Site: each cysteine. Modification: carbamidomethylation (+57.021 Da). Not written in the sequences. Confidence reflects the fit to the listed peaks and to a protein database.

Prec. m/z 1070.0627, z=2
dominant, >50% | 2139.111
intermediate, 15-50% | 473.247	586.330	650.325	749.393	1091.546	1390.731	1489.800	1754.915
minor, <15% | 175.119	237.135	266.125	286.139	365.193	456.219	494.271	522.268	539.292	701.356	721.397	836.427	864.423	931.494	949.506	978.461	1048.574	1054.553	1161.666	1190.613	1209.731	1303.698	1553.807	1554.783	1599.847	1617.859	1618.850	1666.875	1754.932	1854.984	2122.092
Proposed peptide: GIDVHQVSLVINYDLPSNR
Reliability: 99%
Alternatives: nothing close
Share of listed intensity explained: 91%
Bond coverage: 14 of 18
Protein match: RNA helicase (NEMVEDRAFT_v1g236625, A7RTJ5)
Protein positions: 341-359
Ion assignments:
y1: 175.119
int VH: 237.135
int HQ: 266.125
b3: 286.139
int VHQ: 365.193
y4-NH3: 456.219
y4: 473.247
a5: 494.271
b5: 522.268
y5: 586.330
b6: 650.325
y6: 701.356
a7: 721.397
b7: 749.393
b8: 836.427
y7: 864.423
b9-H2O: 931.494
b9: 949.506
y8: 978.461
b10: 1048.574
y9: 1091.546
b11: 1161.666
y10: 1190.613
y11: 1303.698
y12: 1390.731
y13: 1489.800
b14: 1553.807
y14-H2O: 1599.847
y14: 1617.859
y14 isotope: 1618.850
b15: 1666.875
y15: 1754.915
precursor: 2139.111

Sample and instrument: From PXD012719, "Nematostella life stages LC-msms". Sample from Nematostella vectensis. Digestion enzyme: trypsin. Instrument = Q Exactive. Multiply charged fragments may be listed at their singly charged m/z, since the data were charge-deconvoluted.